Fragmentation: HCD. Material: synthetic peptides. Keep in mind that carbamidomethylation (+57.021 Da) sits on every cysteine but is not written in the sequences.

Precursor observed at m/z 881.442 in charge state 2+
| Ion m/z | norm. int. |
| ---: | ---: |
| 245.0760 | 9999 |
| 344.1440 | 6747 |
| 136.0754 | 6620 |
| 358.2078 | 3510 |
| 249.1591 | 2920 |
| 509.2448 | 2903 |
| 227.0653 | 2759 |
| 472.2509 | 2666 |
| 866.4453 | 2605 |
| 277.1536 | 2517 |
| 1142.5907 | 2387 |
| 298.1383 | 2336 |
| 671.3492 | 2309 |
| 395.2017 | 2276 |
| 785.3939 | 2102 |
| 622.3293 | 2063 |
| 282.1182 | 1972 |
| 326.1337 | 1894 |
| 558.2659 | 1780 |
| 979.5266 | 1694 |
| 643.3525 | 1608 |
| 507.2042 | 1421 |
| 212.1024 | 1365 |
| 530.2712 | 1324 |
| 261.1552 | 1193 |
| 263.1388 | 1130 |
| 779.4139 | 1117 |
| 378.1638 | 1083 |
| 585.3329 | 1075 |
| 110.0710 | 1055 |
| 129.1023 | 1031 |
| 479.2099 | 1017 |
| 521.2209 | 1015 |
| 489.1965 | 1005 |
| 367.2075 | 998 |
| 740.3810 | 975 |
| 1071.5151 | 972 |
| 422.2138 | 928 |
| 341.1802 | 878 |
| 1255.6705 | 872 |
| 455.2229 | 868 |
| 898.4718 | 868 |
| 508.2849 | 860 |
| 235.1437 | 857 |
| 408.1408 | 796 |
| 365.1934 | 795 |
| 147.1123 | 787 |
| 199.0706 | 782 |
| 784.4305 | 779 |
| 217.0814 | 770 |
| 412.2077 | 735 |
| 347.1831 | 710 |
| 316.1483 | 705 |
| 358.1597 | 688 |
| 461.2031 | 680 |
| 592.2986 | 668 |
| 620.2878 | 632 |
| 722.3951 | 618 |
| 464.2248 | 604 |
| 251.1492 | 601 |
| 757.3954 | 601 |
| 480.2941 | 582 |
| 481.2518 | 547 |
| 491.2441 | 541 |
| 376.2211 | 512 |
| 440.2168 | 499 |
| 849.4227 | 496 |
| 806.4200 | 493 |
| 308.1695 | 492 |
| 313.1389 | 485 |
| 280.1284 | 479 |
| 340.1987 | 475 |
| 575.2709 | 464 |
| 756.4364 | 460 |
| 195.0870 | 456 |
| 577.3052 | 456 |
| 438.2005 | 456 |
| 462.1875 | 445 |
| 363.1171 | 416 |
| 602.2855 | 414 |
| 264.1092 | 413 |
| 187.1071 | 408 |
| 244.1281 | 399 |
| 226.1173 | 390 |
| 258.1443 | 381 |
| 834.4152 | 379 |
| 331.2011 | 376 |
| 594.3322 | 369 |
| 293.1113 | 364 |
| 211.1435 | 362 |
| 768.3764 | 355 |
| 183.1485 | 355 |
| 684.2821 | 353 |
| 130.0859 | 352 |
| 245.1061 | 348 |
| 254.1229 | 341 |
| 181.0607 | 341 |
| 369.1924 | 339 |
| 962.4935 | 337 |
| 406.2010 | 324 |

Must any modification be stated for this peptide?
The answer is no.

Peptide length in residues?
The peptide is 15 residues long.

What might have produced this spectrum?
EDVYLYISGHLNPNK, 99%

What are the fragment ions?
110.0710 (imm H), 129.1023 (y1-H2O), 130.0859 (y1-NH3), 136.0754 (imm Y), 147.1123 (y1), 195.0870 (internal GH), 212.1024 (internal NP), 217.0814 (a2), 227.0653 (b2-H2O), 235.1437 (internal VY-CO), 244.1281 (y2-NH3), 245.0760 (b2), 249.1591 (internal YL-CO), 251.1492 (internal HL), 258.1443 (internal ISG), 261.1552 (y2), 263.1388 (internal VY), 264.1092 (internal SGH-H2O), 277.1536 (internal YL), 282.1182 (internal SGH), 308.1695 (internal GHL), 316.1483 (a3), 326.1337 (b3-H2O), 340.1987 (y3-H2O), 341.1802 (y3-NH3), 344.1440 (b3), 358.2078 (y3), 365.1934 (internal HLN), 376.2211 (internal VYL), 378.1638 (internal DVY), 395.2017 (internal ISGH), 422.2138 (internal GHLN), 440.2168 (internal YLY), 455.2229 (y4-NH3), 472.2509 (y4), 479.2099 (a4), 489.1965 (b4-H2O), 507.2042 (b4), 585.3329 (y5), 592.2986 (a5), 602.2855 (b5-H2O), 620.2878 (b5), 722.3951 (y6), 779.4139 (y7), 849.4227 (y8-NH3), 866.4453 (y8), 962.4935 (y9-NH3), 979.5266 (y9), 1142.5907 (y10), 1255.6705 (y11)

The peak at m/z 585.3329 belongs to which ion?
The ion at m/z 585.3329 is y5, corresponding to the last 5 residues (LNPNK), charge 1+.

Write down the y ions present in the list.
y1, y2, y3, y4, y5, y6, y7, y8, y9, y10 and y11.

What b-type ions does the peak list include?
b2, b3, b4 and b5.